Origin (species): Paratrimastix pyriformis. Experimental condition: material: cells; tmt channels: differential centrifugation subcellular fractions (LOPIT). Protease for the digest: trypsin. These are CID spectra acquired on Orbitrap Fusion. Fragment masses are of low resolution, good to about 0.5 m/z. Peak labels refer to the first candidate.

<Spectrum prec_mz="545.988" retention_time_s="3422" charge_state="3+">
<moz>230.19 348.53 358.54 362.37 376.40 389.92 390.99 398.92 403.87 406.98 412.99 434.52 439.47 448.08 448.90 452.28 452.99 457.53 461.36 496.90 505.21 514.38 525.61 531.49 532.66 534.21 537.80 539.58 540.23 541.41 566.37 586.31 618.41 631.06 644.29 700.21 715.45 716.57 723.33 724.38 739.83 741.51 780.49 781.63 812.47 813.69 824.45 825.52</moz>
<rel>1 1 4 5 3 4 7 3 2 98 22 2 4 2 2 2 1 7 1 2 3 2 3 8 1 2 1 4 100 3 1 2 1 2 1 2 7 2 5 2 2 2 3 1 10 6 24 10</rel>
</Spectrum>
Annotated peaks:
b5²⁺: 362.37
y5²⁺: 406.98
b6²⁺: 412.99
b7-H2O²⁺: 452.28
y6²⁺: 457.53
y2: 505.21
precursor-H2O³⁺: 540.23
b4: 586.31
y4: 715.45
y4 M+1: 716.57
b5: 723.33
b5 M+1: 724.38
y5: 812.47
b6: 824.45
b6 M+1: 825.52
Best candidate: (+229.16)-GTPTHTPPLEK(+229.16) (secure)
Modified residues: a TMT 6/10/11-plex tag on the N-terminus and a TMT 6/10/11-plex tag on K11; Formula: C68[13C]8H124N16[15N]2O21; Calculated mass: 1634.9398 Da; Share of listed intensity explained: 78%; Source protein: Integral membrane protein (PAPYR_7005, A0ABQ8UE34)